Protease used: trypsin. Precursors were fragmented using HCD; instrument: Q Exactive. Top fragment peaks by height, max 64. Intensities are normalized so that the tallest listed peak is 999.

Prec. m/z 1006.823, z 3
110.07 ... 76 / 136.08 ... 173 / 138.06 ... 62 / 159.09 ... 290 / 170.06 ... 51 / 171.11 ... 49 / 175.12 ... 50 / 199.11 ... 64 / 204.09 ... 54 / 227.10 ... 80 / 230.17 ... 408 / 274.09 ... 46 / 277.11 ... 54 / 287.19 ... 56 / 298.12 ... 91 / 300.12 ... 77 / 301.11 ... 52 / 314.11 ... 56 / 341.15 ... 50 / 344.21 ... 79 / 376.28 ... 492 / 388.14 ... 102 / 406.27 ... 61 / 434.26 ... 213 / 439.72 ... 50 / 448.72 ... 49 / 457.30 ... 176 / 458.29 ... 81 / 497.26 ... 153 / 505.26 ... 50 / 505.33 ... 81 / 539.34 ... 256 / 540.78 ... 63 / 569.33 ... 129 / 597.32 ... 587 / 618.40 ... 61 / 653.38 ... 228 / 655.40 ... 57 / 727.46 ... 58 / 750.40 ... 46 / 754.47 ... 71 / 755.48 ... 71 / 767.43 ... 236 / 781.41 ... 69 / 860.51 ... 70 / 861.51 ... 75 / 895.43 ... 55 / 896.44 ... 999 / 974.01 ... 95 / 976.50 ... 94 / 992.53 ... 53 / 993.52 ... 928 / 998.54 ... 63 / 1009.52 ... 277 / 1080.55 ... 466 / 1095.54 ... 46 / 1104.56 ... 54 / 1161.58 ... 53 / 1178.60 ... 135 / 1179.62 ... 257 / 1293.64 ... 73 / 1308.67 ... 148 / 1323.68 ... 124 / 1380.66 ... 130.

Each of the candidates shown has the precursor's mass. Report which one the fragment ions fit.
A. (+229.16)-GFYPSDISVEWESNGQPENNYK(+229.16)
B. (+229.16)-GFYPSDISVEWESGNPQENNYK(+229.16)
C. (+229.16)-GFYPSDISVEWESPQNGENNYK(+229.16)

(A)

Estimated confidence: 99%
Identified fragments: 896.44: b6, 993.52: y6, 597.32: b3, 376.28: y1, 230.17: cleaved tag, 159.09: imm W, 1009.52: b7, 539.34: y2, 767.43: y4, 653.38: y3, 434.26: b2, 136.08: imm Y, 497.26: y6^2, 1178.60: y8, 569.33: a3, 388.14: int. ESNG, 976.50: y6-NH3, 227.10: int. PE, 300.12: int. PSD, 781.41: b5, 199.11: int. PE-CO, 406.27: a2, 287.19: b1, 1161.58: y8-NH3, 341.15: int. PEN, 750.40: y4-NH3